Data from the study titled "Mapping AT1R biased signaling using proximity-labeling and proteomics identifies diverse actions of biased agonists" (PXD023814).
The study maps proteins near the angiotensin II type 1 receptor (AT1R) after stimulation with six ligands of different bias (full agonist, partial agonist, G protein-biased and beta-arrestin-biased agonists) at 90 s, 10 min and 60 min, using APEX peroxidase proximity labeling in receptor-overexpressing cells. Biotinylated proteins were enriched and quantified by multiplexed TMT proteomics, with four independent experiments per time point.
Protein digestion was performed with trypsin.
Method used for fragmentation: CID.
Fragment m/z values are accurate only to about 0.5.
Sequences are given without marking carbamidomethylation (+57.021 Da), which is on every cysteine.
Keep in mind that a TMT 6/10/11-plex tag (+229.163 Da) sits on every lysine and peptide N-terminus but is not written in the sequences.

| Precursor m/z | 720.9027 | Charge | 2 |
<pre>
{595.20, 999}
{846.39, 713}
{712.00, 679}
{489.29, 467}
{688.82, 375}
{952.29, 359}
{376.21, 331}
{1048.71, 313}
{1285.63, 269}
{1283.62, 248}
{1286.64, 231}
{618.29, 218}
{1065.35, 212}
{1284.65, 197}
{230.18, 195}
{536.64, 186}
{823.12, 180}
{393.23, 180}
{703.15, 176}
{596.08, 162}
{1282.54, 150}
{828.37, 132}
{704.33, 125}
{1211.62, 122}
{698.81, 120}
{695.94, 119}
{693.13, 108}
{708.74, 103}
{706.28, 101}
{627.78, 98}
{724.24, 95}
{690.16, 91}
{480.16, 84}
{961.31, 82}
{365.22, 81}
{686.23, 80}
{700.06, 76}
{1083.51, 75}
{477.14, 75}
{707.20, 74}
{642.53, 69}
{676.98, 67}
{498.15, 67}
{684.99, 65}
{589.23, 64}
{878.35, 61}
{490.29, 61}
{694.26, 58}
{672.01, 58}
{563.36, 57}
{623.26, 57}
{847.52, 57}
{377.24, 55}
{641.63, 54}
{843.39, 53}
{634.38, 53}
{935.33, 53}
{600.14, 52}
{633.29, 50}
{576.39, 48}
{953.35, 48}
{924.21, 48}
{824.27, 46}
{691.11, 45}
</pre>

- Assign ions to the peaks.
  595.20,b3
846.39,y5
712.00,p-H2O^2
489.29,y2
952.29,b6
376.21,y1
1048.71,y7
618.29,y3
1065.35,b7
393.23,b1
596.08,b3 M+1
828.37,y5-H2O
706.28,b4-H2O
724.24,b4
480.16,b2
961.31,y6
365.22,a1
490.29,y2 M+1
847.52,y5 M+1
377.24,y1 M+1
935.33,b6-NH3
953.35,b6 M+1

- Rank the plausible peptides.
  1. YSDEVELK [0.99]

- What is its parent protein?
  Neogenin (NEO1, Q92859), residues 231 to 238.